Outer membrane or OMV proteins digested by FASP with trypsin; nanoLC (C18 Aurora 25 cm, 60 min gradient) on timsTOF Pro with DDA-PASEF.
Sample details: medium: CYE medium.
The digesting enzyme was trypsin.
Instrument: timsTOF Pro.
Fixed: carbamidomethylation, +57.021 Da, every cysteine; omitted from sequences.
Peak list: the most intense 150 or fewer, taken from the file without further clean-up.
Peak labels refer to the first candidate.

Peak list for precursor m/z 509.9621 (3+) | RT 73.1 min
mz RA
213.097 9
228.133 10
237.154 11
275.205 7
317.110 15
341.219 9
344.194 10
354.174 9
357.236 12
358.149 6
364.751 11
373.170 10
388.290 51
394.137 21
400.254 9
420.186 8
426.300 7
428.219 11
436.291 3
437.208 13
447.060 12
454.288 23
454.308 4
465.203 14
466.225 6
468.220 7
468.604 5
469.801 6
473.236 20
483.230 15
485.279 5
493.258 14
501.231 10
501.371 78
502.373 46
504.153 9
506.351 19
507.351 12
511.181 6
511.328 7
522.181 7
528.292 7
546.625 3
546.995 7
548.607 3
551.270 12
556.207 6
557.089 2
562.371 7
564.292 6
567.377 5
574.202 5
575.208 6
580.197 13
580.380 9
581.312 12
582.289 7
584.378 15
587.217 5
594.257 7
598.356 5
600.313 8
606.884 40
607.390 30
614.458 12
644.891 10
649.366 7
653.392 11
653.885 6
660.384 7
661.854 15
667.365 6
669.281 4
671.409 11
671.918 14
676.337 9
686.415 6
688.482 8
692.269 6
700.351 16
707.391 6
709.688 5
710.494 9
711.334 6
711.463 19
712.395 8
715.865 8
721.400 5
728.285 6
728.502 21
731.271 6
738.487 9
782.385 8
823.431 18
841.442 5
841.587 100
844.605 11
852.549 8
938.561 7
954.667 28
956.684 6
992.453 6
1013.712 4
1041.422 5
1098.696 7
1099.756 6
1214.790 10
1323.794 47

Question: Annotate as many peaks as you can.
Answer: 275.205 y(2), 388.290 y(3), 501.371 y(4), 614.458 y(5), 728.502 y(6), 364.751 y(6)^2, 841.587 y(7), 954.667 y(8), 506.351 y(9)^2, 606.884 y(12)^2, 671.409 y(13)^2, 574.202 b(7), 711.463 y(6)-17, 1323.794 y(13)-18, 556.207 b(7)-18, 669.281 b(8)-18, 341.219 internal-IIN, 502.373 y(4) isotope, 607.390 y(12)^2 isotope

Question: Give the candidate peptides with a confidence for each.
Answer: DAEGGSGIINIILKK
Estimated confidence: 99%

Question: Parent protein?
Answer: TonB-dependent receptor (BKM63_23200, A0A1J7CJE6), residues 219 to 233; the same sequence is also encoded elsewhere (other genes: 1).

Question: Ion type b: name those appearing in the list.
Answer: b7.

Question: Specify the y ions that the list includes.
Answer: y2, y3, y4, y5, y6, y7, y8, y9, y12 and y13.

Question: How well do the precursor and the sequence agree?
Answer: Taking 509.9629 as the calculated m/z, the error equals -1.5 ppm.